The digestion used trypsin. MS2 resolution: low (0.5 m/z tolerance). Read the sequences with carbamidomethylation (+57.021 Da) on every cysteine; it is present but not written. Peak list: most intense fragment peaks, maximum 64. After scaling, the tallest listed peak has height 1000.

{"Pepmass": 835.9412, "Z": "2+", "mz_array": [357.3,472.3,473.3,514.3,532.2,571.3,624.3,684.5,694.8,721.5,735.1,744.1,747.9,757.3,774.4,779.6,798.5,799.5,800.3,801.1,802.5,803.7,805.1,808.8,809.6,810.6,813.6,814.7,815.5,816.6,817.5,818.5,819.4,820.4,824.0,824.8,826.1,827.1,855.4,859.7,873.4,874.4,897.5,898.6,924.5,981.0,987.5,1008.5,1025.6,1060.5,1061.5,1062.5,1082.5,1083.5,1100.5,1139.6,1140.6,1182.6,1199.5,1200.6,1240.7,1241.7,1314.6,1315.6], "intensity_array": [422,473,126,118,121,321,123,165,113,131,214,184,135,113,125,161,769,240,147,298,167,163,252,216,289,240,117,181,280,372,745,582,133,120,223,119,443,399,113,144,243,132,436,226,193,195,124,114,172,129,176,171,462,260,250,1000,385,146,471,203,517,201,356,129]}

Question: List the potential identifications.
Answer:
1. IADMTGGQVNIVDPLK (confidence 99%)

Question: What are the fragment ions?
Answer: 1139.6: y(11); 798.5: y(7); 1240.7: y(12); 472.3: y(4); 1199.5: b(12); 1082.5: y(10); 897.5: y(8); 357.3: y(3); 1140.6: y(11) M+1; 1314.6: b(13); 571.3: y(5); 1083.5: y(10) M+1; 1100.5: b(11); 873.4: b(9); 799.5: y(7) M+1; 898.6: y(8) M+1; 1200.6: b(12) M+1; 1241.7: y(12) M+1; 744.1: y(14)(2+); 1025.6: y(9); 684.5: y(6); 779.6: y(15)(2+); 1182.6: b(12)-17; 874.4: b(9) M+1; 1315.6: b(13) M+1; 473.3: y(4) M+1; 774.4: b(8); 987.5: b(10); 532.2: b(5); 514.3: b(5)-18; 1008.5: y(9)-17; 855.4: b(9)-18; 757.3: b(8)-17

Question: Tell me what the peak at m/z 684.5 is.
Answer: You are looking at y(6) at m/z 684.5, which corresponds to the last 6 residues (IVDPLK), charge 1+.

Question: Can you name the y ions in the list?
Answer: y3, y4, y5, y6, y7, y8, y9, y10, y11, y12, y14 and y15.